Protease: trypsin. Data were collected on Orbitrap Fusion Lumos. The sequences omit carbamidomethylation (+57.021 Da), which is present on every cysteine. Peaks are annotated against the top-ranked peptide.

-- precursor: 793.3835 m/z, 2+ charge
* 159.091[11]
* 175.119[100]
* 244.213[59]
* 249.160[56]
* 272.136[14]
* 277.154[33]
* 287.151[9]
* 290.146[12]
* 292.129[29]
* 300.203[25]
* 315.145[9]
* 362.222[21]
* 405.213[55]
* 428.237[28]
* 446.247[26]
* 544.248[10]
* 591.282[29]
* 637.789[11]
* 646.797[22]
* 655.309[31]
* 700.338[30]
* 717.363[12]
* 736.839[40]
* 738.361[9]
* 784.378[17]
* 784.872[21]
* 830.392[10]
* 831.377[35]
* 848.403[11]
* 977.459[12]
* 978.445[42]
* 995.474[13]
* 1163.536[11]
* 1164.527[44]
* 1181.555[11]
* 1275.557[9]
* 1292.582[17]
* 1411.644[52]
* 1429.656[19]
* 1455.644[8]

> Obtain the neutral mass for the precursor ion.
1584.752 Da; that is (m/z − 1.00728) times 2.

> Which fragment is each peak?
y1 +R = 175.119, y2 +D = 290.146, y3 +R = 446.247, y6 +GVD = 717.363, y7 +M = 848.403, y8 +F = 995.474, y9 +W = 1181.555, y10²⁺ +Q = 655.309, y11²⁺ +Y = 736.839, b2 +IY = 277.154, b3 +Q = 405.213, b5 +WF = 738.361, b11 = 1411.644, y2-H2O = 272.136, y3-H2O = 428.237, y4-NH3 = 544.248, y6-NH3 = 700.338, y7-H2O = 830.392, y7-NH3 = 831.377, y8-H2O = 977.459, y8-NH3 = 978.445, y9-H2O = 1163.536, y9-NH3 = 1164.527, y10-NH3 = 1292.582, y10-NH3²⁺ = 646.797, y11-NH3 = 1455.644, a2 = 249.160, prec-H2O²⁺ = 784.378, prec-NH3²⁺ = 784.872, internal-QW-CO = 287.151, internal-YQ = 292.129, internal-QW = 315.145, immonium W = 159.091

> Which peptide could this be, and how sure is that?
  IYQWFMGVDRDR: 99%

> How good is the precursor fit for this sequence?
Calculated m/z 793.3826 implies an error of +1.1 ppm.

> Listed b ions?
b2, b3, b5 and b11.

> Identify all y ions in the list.
y1, y2, y3, y6, y7, y8, y9, y10 and y11.

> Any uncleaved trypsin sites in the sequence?
The enzyme failed to cut after R10, giving a count of 1.